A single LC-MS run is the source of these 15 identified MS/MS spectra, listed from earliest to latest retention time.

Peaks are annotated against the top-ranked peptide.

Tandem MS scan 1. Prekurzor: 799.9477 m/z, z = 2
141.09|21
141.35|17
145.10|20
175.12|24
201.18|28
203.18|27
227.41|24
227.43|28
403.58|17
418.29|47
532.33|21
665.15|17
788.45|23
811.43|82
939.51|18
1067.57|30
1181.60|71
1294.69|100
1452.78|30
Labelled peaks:
| m/z | ion |
|---|---|
| 175.12 | y1 +R |
| 811.43 | y8 |
| 939.51 | y9 +Q |
| 1067.57 | y10 +Q |
| 1181.60 | y11 +N |
| 418.29 | b1 +(itraq8)-L |
| 532.33 | b2 +N |
| 788.45 | b4 +QQ |
Top candidate: (itraq8)-LNQQPSQGLGPR
ID confidence: 90%
Mods: an iTRAQ 8-plex tag on the N-terminus
Formula: C61[13C]7H115N22[15N]O21
Share of listed intensity explained: 49%
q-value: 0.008
Source protein: Guanine nucleotide-binding protein-like 1 (GNL1, A0A452FB45)

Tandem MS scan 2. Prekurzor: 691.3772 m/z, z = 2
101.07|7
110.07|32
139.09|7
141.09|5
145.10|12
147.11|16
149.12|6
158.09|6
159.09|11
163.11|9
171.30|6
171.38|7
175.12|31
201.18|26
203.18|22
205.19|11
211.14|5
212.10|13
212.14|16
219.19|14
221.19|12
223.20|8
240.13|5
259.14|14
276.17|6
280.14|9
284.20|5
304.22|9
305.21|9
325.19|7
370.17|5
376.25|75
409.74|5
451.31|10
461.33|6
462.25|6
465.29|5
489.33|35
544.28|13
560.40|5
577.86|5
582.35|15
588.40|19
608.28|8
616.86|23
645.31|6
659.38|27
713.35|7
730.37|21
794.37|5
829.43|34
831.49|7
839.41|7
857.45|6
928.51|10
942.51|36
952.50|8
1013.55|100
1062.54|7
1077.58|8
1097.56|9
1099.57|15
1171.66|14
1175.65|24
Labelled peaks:
| m/z | ion |
|---|---|
| 175.12 | y1 +R |
| 276.17 | y2 +T |
| 608.28 | y5 +GM(ox)Q |
| 794.37 | y6 +W |
| 376.25 | b1 +(itraq8)-A |
| 489.33 | b2 +I |
| 588.40 | b3 +V |
| 831.49 | b5 +WG |
| 158.09 | y1-NH3 |
| 259.14 | y2-NH3 |
| 544.28 | y5-CH4SO |
| 829.43 | y7-CH4SO |
| 942.51 | y8-CH4SO |
| 461.33 | a2 |
| 560.40 | a3 |
| 659.38 | parent-CH4SO²⁺ |
| 101.07 | immonium Q |
| 159.09 | immonium W |
| 305.21 | tag ion |
Top candidate: (itraq8)-AIVWGM(ox)QTR
ID confidence: 99%
Mods: an iTRAQ 8-plex tag on the N-terminus and oxidation on M6
Formula: C54[13C]7H100N17[15N]O16S
Share of listed intensity explained: 38%
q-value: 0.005
Source protein: ATP-citrate synthase (ACLY, A0A8C2R286)

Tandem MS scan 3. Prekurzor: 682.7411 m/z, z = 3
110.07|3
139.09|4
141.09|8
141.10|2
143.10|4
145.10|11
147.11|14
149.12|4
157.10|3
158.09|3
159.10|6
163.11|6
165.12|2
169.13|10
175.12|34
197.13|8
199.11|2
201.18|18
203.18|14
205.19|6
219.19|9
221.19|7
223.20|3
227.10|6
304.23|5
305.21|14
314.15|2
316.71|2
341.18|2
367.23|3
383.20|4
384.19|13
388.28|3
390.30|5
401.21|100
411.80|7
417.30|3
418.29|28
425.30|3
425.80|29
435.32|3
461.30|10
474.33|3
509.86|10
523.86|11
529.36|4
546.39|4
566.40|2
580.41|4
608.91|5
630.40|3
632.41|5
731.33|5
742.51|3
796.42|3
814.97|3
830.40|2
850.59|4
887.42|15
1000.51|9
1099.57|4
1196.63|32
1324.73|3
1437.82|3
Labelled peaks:
| m/z | ion |
|---|---|
| 175.12 | y1 +R |
| 401.21 | y3 +PE |
| 731.33 | y6 +NTD |
| 830.40 | y7 +V |
| 887.42 | y8 +G |
| 1000.51 | y9 +I |
| 1099.57 | y10 +V |
| 1196.63 | y11 +P |
| 814.97 | y12²⁺ +K(itraq8) |
| 418.29 | b1 +(itraq8)-L |
| 850.59 | b2 +K(itraq8) |
| 425.80 | b2²⁺ |
| 474.33 | b3²⁺ +P |
| 523.86 | b4²⁺ +V |
| 580.41 | b5²⁺ +I |
| 608.91 | b6²⁺ +G |
| 158.09 | y1-NH3 |
| 383.20 | y3-H2O |
| 384.19 | y3-NH3 |
| 390.30 | a1 |
| 157.10 | int. GV |
| 169.13 | int. PV-CO |
| 197.13 | int. PV |
| 199.11 | int. PE-CO |
| 227.10 | int. PE |
| 367.23 | int. PVIG |
| 742.51 | int. K(itraq8)PVI |
Top candidate: (itraq8)-LK(itraq8)PVIGVNTDPER
ID confidence: 99%
Mods: an iTRAQ 8-plex tag on the N-terminus and an iTRAQ 8-plex tag on K2
Formula: C77[13C]14H156N24[15N]2O26
Share of listed intensity explained: 62%
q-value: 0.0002

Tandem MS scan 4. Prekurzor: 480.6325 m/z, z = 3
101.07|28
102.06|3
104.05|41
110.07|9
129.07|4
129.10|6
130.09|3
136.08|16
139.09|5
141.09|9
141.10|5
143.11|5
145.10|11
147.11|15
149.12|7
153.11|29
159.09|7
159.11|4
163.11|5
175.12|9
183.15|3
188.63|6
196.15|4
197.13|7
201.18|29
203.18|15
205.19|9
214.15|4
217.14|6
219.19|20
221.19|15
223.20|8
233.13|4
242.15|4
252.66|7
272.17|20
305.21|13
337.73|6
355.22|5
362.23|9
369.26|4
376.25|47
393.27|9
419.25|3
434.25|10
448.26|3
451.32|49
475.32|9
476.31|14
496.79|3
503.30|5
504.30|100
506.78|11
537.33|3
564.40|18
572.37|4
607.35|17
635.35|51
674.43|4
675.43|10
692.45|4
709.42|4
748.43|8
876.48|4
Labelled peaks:
| m/z | ion |
|---|---|
| 451.32 | y1 +K(itraq8) |
| 564.40 | y2 +I |
| 692.45 | y3 +Q |
| 376.25 | b1 +(itraq8)-A |
| 504.30 | b2 +Q |
| 635.35 | b3 +M |
| 748.43 | b4 +I |
| 876.48 | b5 +Q |
| 675.43 | y3-NH3 |
| 476.31 | a2 |
| 607.35 | a3 |
| 214.15 | int. IQ-CO |
| 242.15 | int. IQ |
| 101.07 | immonium Q |
| 104.05 | immonium M |
| 305.21 | tag ion |
Top candidate: (itraq8)-AQMIQIK(itraq8)
ID confidence: 99%
Mods: an iTRAQ 8-plex tag on the N-terminus and an iTRAQ 8-plex tag on K7
Formula: C50[13C]14H114N16[15N]2O16S
Share of listed intensity explained: 51%
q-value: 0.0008

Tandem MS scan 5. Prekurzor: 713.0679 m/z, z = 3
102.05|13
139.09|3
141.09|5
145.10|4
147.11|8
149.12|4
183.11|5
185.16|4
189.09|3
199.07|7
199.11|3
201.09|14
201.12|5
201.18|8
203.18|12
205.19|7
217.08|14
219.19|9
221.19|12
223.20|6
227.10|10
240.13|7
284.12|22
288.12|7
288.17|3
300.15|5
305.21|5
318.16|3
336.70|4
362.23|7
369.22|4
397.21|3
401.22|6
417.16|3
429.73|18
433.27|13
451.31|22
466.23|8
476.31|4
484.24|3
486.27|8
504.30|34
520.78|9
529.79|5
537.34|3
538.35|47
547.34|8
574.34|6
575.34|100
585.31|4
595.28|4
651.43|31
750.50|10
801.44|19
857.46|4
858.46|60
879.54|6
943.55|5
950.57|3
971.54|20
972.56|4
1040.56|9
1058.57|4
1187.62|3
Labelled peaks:
| m/z | ion |
|---|---|
| 451.31 | y1 +K(itraq8) |
| 538.35 | y2 +S |
| 651.43 | y3 +I |
| 750.50 | y4 +V |
| 879.54 | y5 +E |
| 950.57 | y6 +A |
| 362.23 | b1 +(itraq8)-G |
| 433.27 | b2 +A |
| 504.30 | b3 +A |
| 575.34 | b4 +A |
| 801.44 | b6 +PE |
| 858.46 | b7 +G |
| 971.54 | b8 +L |
| 1058.57 | b9 +S |
| 1187.62 | b10 +E |
| 1040.56 | b9-H2O |
| 476.31 | a3 |
| 547.34 | a4 |
| 943.55 | a8 |
| 183.11 | int. LS-H2O |
| 189.09 | int. SE-CO |
| 199.07 | int. SE-H2O |
| 199.11 | int. PE-CO |
| 201.09 | int. EA |
| 201.12 | int. LS |
| 217.08 | int. SE |
| 227.10 | int. PE |
| 240.13 | int. AAP |
| 284.12 | int. PEG |
| 300.15 | int. EGL |
| 397.21 | int. PEGL |
| 417.16 | int. SEAE |
| 484.24 | int. PEGLS |
| 102.05 | immonium E |
Top candidate: (itraq8)-GAAAPEGLSEAEVISK(itraq8)
ID confidence: 99%
Mods: an iTRAQ 8-plex tag on the N-terminus and an iTRAQ 8-plex tag on K16
Formula: C79[13C]14H157N23[15N]2O31
Share of listed intensity explained: 73%
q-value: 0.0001
Source protein: Nuclear autoantigenic sperm protein (NASP, A0A452EKY6)

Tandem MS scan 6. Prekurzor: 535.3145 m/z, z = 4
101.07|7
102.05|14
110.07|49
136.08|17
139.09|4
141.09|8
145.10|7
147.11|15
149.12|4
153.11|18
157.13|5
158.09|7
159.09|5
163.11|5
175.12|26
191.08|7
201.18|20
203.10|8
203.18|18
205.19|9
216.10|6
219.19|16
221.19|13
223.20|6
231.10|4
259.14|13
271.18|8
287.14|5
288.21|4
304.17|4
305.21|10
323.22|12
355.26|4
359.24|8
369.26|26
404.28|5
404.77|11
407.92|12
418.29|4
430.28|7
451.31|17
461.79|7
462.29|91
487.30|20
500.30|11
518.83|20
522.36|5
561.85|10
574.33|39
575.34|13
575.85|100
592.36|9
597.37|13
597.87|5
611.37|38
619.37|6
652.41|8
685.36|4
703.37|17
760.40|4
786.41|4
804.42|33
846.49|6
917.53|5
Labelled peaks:
| m/z | ion |
|---|---|
| 175.12 | y1 +R |
| 288.21 | y2 +L |
| 359.24 | y3 +A |
| 430.28 | y4 +A |
| 487.30 | y5 +G |
| 574.33 | y6 +S |
| 703.37 | y7 +E |
| 804.42 | y8 +T |
| 369.26 | b1²⁺ +(itraq8)-K(itraq8) |
| 404.77 | b2²⁺ +A |
| 462.29 | b3²⁺ +D |
| 518.83 | b4²⁺ +L |
| 575.85 | b5²⁺ +N |
| 611.37 | b6²⁺ +A |
| 158.09 | y1-NH3 |
| 271.18 | y2-NH3 |
| 685.36 | y7-H2O |
| 786.41 | y8-H2O |
| 917.53 | b13-NH3²⁺ |
| 203.10 | int. TE-CO |
| 216.10 | int. SGA |
| 231.10 | int. TE |
| 287.14 | int. SGAA |
| 102.05 | immonium E |
Top candidate: (itraq8)-K(itraq8)ADLNAITESGAALR
ID confidence: 99%
Mods: an iTRAQ 8-plex tag on the N-terminus and an iTRAQ 8-plex tag on K1
Formula: C78[13C]14H160N26[15N]2O29
Share of listed intensity explained: 55%
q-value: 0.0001

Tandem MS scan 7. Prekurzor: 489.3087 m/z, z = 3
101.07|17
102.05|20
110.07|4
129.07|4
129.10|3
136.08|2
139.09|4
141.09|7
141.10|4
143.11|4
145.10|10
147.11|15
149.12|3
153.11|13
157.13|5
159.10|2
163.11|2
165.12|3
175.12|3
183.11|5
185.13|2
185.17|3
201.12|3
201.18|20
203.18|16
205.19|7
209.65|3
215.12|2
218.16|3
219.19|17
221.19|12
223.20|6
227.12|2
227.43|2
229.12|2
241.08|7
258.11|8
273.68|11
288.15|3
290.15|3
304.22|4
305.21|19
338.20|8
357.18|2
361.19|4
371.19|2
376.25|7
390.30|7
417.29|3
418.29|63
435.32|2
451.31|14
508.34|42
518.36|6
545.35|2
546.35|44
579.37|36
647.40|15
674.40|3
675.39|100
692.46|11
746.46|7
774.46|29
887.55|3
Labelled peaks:
| m/z | ion |
|---|---|
| 451.31 | y1 +K(itraq8) |
| 508.34 | y2 +G |
| 579.37 | y3 +A |
| 692.46 | y4 +I |
| 418.29 | b1 +(itraq8)-L |
| 546.35 | b2 +Q |
| 675.39 | b3 +E |
| 774.46 | b4 +V |
| 887.55 | b5 +I |
| 390.30 | a1 |
| 518.36 | a2 |
| 647.40 | a3 |
| 746.46 | a4 |
| 129.07 | int. AG |
| 157.13 | int. IA-CO |
| 185.13 | int. IA |
| 201.12 | int. EV-CO |
| 229.12 | int. EV |
| 258.11 | int. QE |
| 357.18 | int. QEV |
| 101.07 | immonium Q |
| 102.05 | immonium E |
| 305.21 | tag ion |
Top candidate: (itraq8)-LQEVIAGK(itraq8)
ID confidence: 99%
Mods: an iTRAQ 8-plex tag on the N-terminus and an iTRAQ 8-plex tag on K8
Formula: C52[13C]14H116N16[15N]2O18
Share of listed intensity explained: 66%
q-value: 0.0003

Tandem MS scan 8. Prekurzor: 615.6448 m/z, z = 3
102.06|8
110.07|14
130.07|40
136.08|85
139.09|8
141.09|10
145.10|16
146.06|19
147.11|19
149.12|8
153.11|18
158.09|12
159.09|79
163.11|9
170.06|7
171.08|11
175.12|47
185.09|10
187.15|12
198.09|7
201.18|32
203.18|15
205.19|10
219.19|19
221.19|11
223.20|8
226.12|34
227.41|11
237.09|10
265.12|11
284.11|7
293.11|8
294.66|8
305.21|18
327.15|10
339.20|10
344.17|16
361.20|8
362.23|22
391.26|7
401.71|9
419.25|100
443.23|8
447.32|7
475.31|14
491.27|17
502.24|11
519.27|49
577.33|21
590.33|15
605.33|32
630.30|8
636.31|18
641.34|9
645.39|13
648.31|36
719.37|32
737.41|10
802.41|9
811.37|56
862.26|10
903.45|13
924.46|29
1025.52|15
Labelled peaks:
| m/z | ion |
|---|---|
| 175.12 | y1 +R |
| 361.20 | y2 +W |
| 519.27 | y4 +GT |
| 648.31 | y5 +E |
| 811.37 | y6 +Y |
| 924.46 | y7 +L |
| 1025.52 | y8 +T |
| 419.25 | b1 +(itraq8)-N |
| 605.33 | b2 +W |
| 719.37 | b3 +N |
| 158.09 | y1-NH3 |
| 344.17 | y2-NH3 |
| 502.24 | y4-NH3 |
| 630.30 | y5-H2O |
| 802.41 | b4-H2O |
| 903.45 | b5-H2O |
| 391.26 | a1 |
| 577.33 | a2 |
| 265.12 | int. YE-CO |
| 293.11 | int. YE |
| 102.06 | immonium E |
| 136.08 | immonium Y |
| 159.09 | immonium W |
| 305.21 | tag ion |
Top candidate: (itraq8)-NWNTTLYEGTWR
ID confidence: 99%
Mods: an iTRAQ 8-plex tag on the N-terminus
Formula: C77[13C]7H121N22[15N]O24
Share of listed intensity explained: 57%
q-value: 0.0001

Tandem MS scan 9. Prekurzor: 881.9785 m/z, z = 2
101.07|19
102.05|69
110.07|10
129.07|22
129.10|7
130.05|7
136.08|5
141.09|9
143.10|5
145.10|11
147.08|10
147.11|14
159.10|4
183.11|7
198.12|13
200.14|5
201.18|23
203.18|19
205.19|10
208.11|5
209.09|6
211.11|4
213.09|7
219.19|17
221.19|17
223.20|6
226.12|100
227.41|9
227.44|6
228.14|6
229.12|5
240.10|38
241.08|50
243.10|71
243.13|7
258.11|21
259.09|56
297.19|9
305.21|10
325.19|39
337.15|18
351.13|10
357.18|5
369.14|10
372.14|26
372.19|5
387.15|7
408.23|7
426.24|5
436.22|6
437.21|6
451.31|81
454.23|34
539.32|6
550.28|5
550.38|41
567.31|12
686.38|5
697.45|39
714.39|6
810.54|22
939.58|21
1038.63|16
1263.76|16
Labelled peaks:
| m/z | ion |
|---|---|
| 451.31 | y1 +K(itraq8) |
| 550.38 | y2 +V |
| 697.45 | y3 +F |
| 810.54 | y4 +L |
| 939.58 | y5 +E |
| 1038.63 | y6 +V |
| 1263.76 | y8 +PQ |
| 243.10 | b2 +(ac)-AE |
| 372.14 | b3 +E |
| 325.19 | int. PQV |
| 357.18 | int. QVE |
| 369.14 | int. EEQ-H2O |
| 387.15 | int. EEQ |
| 454.23 | int. PQVE |
| 567.31 | int. PQVEL |
| 101.07 | immonium Q |
| 102.05 | immonium E |
| 305.21 | tag ion |
Top candidate: (ac)-AEEQPQVELFVK(itraq8)
ID confidence: 99%
Mods: acetylation on the N-terminus and an iTRAQ 8-plex tag on K12
Formula: C73[13C]7H127N18[15N]O25
Share of listed intensity explained: 46%
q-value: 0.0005

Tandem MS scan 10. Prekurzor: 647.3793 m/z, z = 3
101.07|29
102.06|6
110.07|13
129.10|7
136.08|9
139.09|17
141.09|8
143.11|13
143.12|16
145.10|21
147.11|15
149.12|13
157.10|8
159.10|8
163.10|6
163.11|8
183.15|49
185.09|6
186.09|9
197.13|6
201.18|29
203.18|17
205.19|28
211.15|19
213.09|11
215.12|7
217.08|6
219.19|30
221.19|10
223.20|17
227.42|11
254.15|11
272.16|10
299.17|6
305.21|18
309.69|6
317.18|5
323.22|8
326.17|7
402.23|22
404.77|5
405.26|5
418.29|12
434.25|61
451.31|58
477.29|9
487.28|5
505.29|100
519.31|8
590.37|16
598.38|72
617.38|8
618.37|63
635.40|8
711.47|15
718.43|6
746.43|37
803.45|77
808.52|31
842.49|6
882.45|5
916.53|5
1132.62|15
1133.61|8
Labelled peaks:
| m/z | ion |
|---|---|
| 451.31 | y1 +K(itraq8) |
| 598.38 | y2 +F |
| 711.47 | y3 +L |
| 808.52 | y4 +P |
| 404.77 | y4²⁺ |
| 718.43 | y10²⁺ |
| 434.25 | b1 +(itraq8)-E |
| 505.29 | b2 +A |
| 618.37 | b3 +L |
| 746.43 | b4 +Q |
| 803.45 | b5 +G |
| 916.53 | b6 +I |
| 1132.62 | b8 +TD |
| 487.28 | b2-H2O |
| 477.29 | a2 |
| 590.37 | a3 |
| 213.09 | int. DP |
| 272.16 | int. GIT |
| 299.17 | int. LQG |
| 101.07 | immonium Q |
| 102.06 | immonium E |
| 305.21 | tag ion |
Top candidate: (itraq8)-EALQGITDPLFK(itraq8)
ID confidence: 99%
Mods: an iTRAQ 8-plex tag on the N-terminus and an iTRAQ 8-plex tag on K12
Formula: C75[13C]14H146N20[15N]2O25
Share of listed intensity explained: 56%
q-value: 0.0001

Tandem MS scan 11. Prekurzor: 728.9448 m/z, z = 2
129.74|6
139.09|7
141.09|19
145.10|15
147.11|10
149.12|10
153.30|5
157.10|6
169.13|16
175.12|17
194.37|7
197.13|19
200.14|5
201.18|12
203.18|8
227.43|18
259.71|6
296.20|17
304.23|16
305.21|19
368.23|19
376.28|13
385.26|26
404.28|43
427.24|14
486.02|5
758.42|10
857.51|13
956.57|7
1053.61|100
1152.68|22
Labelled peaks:
| m/z | ion |
|---|---|
| 175.12 | y1 +R |
| 385.26 | y3 +PI |
| 758.42 | y6 +MLE |
| 956.57 | y8 +VV |
| 1053.61 | y9 +P |
| 404.28 | b1 +(itraq8)-V |
| 368.23 | y3-NH3 |
| 376.28 | a1 |
| 169.13 | int. PV-CO |
| 197.13 | int. PV |
| 296.20 | int. PVV |
| 427.24 | int. PVVM |
Top candidate: (itraq8)-VPVVMLEPIR
ID confidence: 99%
Mods: an iTRAQ 8-plex tag on the N-terminus
Formula: C60[13C]7H117N16[15N]O16S
Share of listed intensity explained: 59%
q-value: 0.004

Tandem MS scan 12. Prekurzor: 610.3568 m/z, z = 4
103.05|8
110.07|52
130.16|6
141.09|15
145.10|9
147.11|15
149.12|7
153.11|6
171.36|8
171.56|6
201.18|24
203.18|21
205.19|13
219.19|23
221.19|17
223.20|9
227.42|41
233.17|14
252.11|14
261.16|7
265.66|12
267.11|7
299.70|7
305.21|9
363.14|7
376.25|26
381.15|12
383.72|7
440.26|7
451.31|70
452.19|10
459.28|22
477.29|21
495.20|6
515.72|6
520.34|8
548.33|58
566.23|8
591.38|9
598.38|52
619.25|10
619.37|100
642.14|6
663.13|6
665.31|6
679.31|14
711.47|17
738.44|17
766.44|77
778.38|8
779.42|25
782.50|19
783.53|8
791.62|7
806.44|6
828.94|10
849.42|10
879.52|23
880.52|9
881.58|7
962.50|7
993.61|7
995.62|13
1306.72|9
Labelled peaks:
| m/z | ion |
|---|---|
| 451.31 | y1 +K(itraq8) |
| 598.38 | y2 +F |
| 299.70 | y2²⁺ |
| 711.47 | y3 +L |
| 782.50 | y4 +A |
| 881.58 | y5 +V |
| 995.62 | y6 +N |
| 376.25 | b1 +(itraq8)-A |
| 477.29 | b2 +T |
| 548.33 | b3 +A |
| 619.37 | b4 +A |
| 766.44 | b5 +F |
| 879.52 | b6 +I |
| 1306.72 | b10 |
| 779.42 | b12²⁺ +HN |
| 828.94 | b13²⁺ +V |
| 459.28 | b2-H2O |
| 520.34 | a3 |
| 738.44 | a5 |
| 252.11 | int. HN |
| 267.11 | int. EH |
| 363.14 | int. NEH-H2O |
| 381.15 | int. NEH |
| 110.07 | immonium H |
Top candidate: (itraq8)-ATAAFILANEHNVALFK(itraq8)
ID confidence: 99%
Mods: an iTRAQ 8-plex tag on the N-terminus and an iTRAQ 8-plex tag on K17
Formula: C99[13C]14H180N28[15N]2O29
Share of listed intensity explained: 61%
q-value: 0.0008

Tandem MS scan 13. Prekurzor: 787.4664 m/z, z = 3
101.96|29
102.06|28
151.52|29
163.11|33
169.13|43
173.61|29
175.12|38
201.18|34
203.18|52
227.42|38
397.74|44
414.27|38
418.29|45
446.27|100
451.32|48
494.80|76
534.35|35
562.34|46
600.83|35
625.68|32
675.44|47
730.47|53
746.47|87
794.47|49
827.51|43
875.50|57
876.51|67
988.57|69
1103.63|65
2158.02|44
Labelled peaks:
| m/z | ion |
|---|---|
| 451.32 | y1 +K(itraq8) |
| 794.47 | y4 +PVM(ox) |
| 397.74 | y4²⁺ |
| 446.27 | y5²⁺ +P |
| 988.57 | y6 +P |
| 494.80 | y6²⁺ |
| 418.29 | b1 +(itraq8)-L |
| 562.34 | b3 +GS |
| 675.44 | b4 +I |
| 746.47 | b5 +A |
| 875.50 | b6 +E |
| 1103.63 | b8 +ID |
| 414.27 | y5-CH4SO²⁺ |
| 534.35 | a3 |
| 102.06 | immonium E |
Top candidate: (itraq8)-LGSIAEIDLGVPPPVM(ox)K(itraq8)
ID confidence: 90%
Mods: an iTRAQ 8-plex tag on the N-terminus, oxidation on M16 and an iTRAQ 8-plex tag on K17
Formula: C93[13C]14H182N24[15N]2O30S
Share of listed intensity explained: 58%
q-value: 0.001

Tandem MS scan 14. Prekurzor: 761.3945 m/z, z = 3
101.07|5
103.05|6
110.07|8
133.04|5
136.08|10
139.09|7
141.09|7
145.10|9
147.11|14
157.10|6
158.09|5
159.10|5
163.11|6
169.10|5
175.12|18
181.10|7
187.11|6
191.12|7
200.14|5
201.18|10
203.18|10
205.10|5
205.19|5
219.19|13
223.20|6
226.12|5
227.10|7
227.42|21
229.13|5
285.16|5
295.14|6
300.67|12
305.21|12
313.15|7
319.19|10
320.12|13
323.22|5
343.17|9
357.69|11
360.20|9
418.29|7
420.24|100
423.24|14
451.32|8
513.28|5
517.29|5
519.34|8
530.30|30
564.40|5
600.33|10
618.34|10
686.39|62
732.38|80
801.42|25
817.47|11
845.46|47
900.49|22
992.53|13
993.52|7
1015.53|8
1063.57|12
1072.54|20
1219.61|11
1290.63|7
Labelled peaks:
| m/z | ion |
|---|---|
| 175.12 | y1 +R |
| 360.20 | y3 +NA |
| 530.30 | y5 +GI |
| 686.39 | y7 +GV |
| 801.42 | y8 +D |
| 900.49 | y9 +V |
| 1015.53 | y10 +D |
| 1072.54 | y11 +G |
| 1219.61 | y12 +F |
| 1290.63 | y13 +A |
| 420.24 | b1 +(itraq8)-D |
| 517.29 | b2 +P |
| 618.34 | b3 +T |
| 732.38 | b4 +N |
| 845.46 | b5 +L |
| 992.53 | b6 +F |
| 1063.57 | b7 +A |
| 158.09 | y1-NH3 |
| 229.13 | y2-NH3 |
| 343.17 | y3-NH3 |
| 513.28 | y5-NH3 |
| 600.33 | b3-H2O |
| 817.47 | a5 |
| 157.10 | int. GV |
| 205.10 | int. FG |
| 285.16 | int. GIN |
| 295.14 | int. PTN-H2O |
| 313.15 | int. PTN |
| 320.12 | int. FGD |
Top candidate: (itraq8)-DPTNLFAFGDVDGVGINAR
ID confidence: 99%
Mods: an iTRAQ 8-plex tag on the N-terminus
Formula: C94[13C]7H156N27[15N]O32
Share of listed intensity explained: 66%
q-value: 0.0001

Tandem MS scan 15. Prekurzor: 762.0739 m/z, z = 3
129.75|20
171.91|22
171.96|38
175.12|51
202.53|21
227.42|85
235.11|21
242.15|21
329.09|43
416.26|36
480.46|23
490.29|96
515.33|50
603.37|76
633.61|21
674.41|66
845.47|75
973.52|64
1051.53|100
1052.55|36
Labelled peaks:
| m/z | ion |
|---|---|
| 175.12 | y1 +R |
| 416.26 | y3 +LQ |
| 515.33 | y4 +V |
| 845.47 | y7 +GC(cam)I |
| 973.52 | y8 +Q |
| 490.29 | b2 +(itraq8)-GQ |
| 603.37 | b3 +I |
| 674.41 | b4 +A |
| 1051.53 | b7 +FDD |
| 242.15 | int. QI |
Top candidate: (itraq8)-GQIAFDDFIQGC(cam)IVLQR
ID confidence: 99%
Mods: an iTRAQ 8-plex tag on the N-terminus and carbamidomethylation on C12
Formula: C95[13C]7H162N27[15N]O29S
Share of listed intensity explained: 66%
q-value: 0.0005

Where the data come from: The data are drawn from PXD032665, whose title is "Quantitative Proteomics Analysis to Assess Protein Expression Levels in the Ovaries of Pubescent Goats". Taxon: Capra hircus. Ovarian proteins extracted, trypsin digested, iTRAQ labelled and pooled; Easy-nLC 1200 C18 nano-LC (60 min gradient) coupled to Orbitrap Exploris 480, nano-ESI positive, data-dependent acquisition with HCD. Proteins were digested with trypsin.